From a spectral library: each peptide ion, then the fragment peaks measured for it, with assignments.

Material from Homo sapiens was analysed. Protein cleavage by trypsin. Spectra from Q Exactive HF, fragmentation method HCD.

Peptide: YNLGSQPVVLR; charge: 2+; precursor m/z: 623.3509
	110.072	28%
	120.081	25%
	129.103	27%
	130.065	16%
	132.081	5%
	136.076	100% (imm. Y)
	143.118	4% (LG-CO internal)
	147.113	6%
	158.618	4%
	159.092	39%
	159.113	4%
	161.092	7%
	171.113	8% (LG internal)
	173.093	4%
	173.129	16%
	175.119	18% (y1+)
	181.098	4%
	187.145	5%
	188.071	52%
	197.128	5% (PV internal)
	200.140	7% (NL-CO internal)
	201.087	8%
	201.123	28%
	205.098	21%
	211.148	13%
	211.158	6%
	213.088	6%
	215.140	5%
	218.151	4%
	226.118	12% (QP internal)
	228.135	5% (NL internal)
	229.119	5%
	233.093	19%
	243.076	4%
	243.134	7%
	250.119	14% (a2+)
	255.109	4%
	261.088	16% (b2-NH3+)
	261.160	4%
	262.086	5%
	264.322	4%
	278.113	61% (b2+)
	284.103	4%
	284.171	5%
	285.086	11%
	288.202	5% (y2+)
	292.130	4%
	298.139	5%
	302.114	15%
	319.139	5%
	323.136	5%
	358.178	4%
	400.657	5%
	504.740	4%
	566.367	4% (y5-NH3+)
	576.248	4%
	583.394	43% (y5+)
	669.226	4%
	711.451	5% (y6+)
	798.483	15% (y7+)
	804.434	6%
	855.506	62% (y8+)
	968.589	26% (y9+)
	971.216	4%
Estimated confidence: 99%